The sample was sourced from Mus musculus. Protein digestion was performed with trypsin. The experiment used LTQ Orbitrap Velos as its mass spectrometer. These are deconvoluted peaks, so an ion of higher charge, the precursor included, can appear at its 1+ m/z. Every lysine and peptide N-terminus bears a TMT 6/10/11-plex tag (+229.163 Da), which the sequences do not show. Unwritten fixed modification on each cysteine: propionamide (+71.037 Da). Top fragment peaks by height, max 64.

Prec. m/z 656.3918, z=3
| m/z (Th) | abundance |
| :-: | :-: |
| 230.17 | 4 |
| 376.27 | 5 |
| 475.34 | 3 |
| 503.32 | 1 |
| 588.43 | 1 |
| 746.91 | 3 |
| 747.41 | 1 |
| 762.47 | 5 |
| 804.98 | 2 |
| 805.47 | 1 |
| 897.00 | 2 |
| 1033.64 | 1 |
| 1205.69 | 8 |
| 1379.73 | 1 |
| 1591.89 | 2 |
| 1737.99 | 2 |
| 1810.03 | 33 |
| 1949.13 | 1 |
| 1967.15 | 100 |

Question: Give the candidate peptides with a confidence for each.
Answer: EFKGLGDCLVK, 0.99

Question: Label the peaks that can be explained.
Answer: 376.27 (y1) | 475.34 (y2) | 588.43 (y3) | 762.47 (y4) | 804.98 (y10++) | 1033.64 (b5) | 1205.69 (b7) | 1379.73 (b8) | 746.91 (b9++) | 1591.89 (b10) | 1967.15 (p) | 230.17 (intact tag)

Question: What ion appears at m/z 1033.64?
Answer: Ion: b5. m/z: 1033.64. Corresponds to the first 5 residues (EFKGL), charge 1+.